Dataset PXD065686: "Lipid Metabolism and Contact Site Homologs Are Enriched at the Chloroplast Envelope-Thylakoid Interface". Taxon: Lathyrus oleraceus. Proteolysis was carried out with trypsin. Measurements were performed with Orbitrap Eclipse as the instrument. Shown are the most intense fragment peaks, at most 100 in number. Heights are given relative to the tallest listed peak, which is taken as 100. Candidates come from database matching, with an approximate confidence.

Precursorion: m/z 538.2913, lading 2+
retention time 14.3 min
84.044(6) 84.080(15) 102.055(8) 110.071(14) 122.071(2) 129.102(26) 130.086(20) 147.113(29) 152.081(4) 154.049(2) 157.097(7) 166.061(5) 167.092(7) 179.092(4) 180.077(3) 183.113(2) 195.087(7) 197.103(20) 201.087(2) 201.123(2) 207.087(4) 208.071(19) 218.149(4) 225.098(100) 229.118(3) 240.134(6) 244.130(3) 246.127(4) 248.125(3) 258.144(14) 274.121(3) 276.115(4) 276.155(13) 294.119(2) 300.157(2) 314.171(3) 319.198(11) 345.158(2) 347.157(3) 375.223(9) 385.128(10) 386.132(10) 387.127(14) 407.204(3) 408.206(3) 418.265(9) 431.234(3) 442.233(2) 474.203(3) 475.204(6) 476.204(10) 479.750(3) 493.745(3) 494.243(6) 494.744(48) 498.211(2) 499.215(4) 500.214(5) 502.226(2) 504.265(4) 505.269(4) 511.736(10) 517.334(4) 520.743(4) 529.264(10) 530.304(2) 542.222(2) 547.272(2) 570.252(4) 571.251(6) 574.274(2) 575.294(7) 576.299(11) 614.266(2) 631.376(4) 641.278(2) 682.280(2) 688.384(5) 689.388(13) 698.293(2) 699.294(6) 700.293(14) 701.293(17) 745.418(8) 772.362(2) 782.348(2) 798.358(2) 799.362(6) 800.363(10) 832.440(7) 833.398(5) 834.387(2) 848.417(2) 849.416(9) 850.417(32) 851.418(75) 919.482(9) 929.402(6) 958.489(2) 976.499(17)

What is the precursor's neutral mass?
1074.568 Da = 2 × (m/z − 1.00728).

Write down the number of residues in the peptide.
The peptide is 11 residues long.

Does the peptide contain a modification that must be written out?
No, there is none to report.

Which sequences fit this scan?
* VGSSNNVVTAK | near certain, 99%

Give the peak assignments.
immonium K-NH3 = 84.080, a2 = 129.102, y1-NH3 = 130.086, y1 = 147.113, b2 = 157.097, y2-NH3 = 201.123, y2 = 218.149, b3 = 244.130, y3 = 319.198, y4 = 418.265, y10-H2O++ = 479.750, y5 = 517.334, b6-NH3 = 542.222, y6 = 631.376, y7 = 745.418, y9 = 919.482, y10-H2O = 958.489, y10 = 976.499
Probable second peptide in the scan: SHC[Carbamidomethyl]IAEVEK, 2+, precursor 536.76. Ions: b2 = 225.098, y2 = 276.155, y3 = 375.223, b3 = 385.128, b4 = 498.211, y4 = 504.265, y6 = 688.384, b6 = 698.293, y7 = 848.417